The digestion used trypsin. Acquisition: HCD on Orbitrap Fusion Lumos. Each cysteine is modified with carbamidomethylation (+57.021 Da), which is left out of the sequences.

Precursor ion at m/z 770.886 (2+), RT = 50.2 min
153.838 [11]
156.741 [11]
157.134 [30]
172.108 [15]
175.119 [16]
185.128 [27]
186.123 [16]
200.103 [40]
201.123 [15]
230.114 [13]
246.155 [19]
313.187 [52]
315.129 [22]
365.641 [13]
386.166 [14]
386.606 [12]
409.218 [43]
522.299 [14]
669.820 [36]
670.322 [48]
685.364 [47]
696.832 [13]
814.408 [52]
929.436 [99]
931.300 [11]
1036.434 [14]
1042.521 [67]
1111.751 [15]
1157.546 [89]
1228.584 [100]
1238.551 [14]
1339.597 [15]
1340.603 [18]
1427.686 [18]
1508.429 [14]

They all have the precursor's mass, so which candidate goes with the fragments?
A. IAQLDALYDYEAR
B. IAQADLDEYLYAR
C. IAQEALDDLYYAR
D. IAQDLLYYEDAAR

B, that is, IAQADLDEYLYAR.

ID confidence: firm
Labelled peaks:
157.134 → a2
172.108 → int. AQ-CO
175.119 → y1
185.128 → b2
200.103 → int. AQ
246.155 → y2
313.187 → b3
315.129 → int. QAD
386.166 → int. AQAD
409.218 → y3
522.299 → y4
669.820 → y11-H2O^2
670.322 → y11-H2O^2+i
685.364 → y5
814.408 → y6
929.436 → y7
1042.521 → y8
1157.546 → y9
1228.584 → y10
1427.686 → y12